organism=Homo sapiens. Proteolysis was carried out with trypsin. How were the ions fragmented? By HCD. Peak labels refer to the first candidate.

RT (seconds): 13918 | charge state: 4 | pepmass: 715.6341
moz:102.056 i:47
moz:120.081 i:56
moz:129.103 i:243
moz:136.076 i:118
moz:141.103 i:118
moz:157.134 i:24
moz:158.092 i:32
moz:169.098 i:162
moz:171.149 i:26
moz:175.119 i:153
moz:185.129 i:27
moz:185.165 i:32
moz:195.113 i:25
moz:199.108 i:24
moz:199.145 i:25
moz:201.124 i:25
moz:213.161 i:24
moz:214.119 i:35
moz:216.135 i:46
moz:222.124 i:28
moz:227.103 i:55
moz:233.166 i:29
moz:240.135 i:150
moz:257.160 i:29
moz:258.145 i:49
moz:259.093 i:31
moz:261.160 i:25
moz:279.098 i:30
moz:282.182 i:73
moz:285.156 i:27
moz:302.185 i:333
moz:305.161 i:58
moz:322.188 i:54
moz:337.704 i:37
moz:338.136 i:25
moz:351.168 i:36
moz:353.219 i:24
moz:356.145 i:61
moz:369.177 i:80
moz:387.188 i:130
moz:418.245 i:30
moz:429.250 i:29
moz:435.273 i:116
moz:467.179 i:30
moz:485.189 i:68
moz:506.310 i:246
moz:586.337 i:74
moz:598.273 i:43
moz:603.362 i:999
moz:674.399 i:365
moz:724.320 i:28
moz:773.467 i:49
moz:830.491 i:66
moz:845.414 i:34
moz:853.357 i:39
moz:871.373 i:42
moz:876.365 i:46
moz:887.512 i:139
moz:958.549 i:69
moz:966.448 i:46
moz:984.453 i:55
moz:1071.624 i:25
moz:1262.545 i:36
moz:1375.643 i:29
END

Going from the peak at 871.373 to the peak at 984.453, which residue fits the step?
Between the peaks lies a gap of 113.080, matching leucine or isoleucine (L/I), for which the residue mass is 113.084.

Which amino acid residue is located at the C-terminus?
Arginine (R).

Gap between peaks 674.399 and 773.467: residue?
A gap of 99.068 fits valine (V), residue mass 99.068.

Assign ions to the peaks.
a1+ = 102.056 | imm. F = 120.081 | imm. Y = 136.076 | AP-CO internal = 141.103 | LA-CO internal = 157.134 | y1-NH3+ = 158.092 | AP internal = 169.098 | VV-CO internal = 171.149 | y1+ = 175.119 | LA internal = 185.129 | VL-CO internal = 185.165 | EP-CO internal = 199.108 | VV internal = 199.145 | LS internal = 201.124 | VL internal = 213.161 | GGV internal = 214.119 | SK internal = 216.135 | EP internal = 227.103 | LF-CO internal = 233.166 | b2-H2O+ = 240.135 | b2+ = 258.145 | EE internal = 259.093 | LF internal = 261.160 | YD internal = 279.098 | PAL internal = 282.182 | AGGV internal = 285.156 | y5++ = 302.185 | y2-NH3+ = 305.161 | y2+ = 322.188 | y6++ = 337.704 | EPE-H2O internal = 338.136 | APAL internal = 353.219 | EPE internal = 356.145 | b3-H2O+ = 369.177 | b3+ = 387.188 | y3-NH3+ = 418.245 | PALF internal = 429.250 | y3+ = 435.273 | EPEE internal = 485.189 | y4+ = 506.310 | y5-NH3+ = 586.337 | PEEEL internal = 598.273 | y5+ = 603.362 | y6+ = 674.399 | b6-H2O+ = 724.320 | y7+ = 773.467 | y8+ = 830.491 | b14++ = 845.414 | b7-H2O+ = 853.357 | b7+ = 871.373 | y9+ = 887.512 | y10+ = 958.549 | b8-H2O+ = 966.448 | b8+ = 984.453 | y11+ = 1071.624 | b10+ = 1262.545

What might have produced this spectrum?
EKEPEEELYDLSKVVLAGGVAPALFR
Confidence in the match: secure, 99%
Other possibilities: none in contention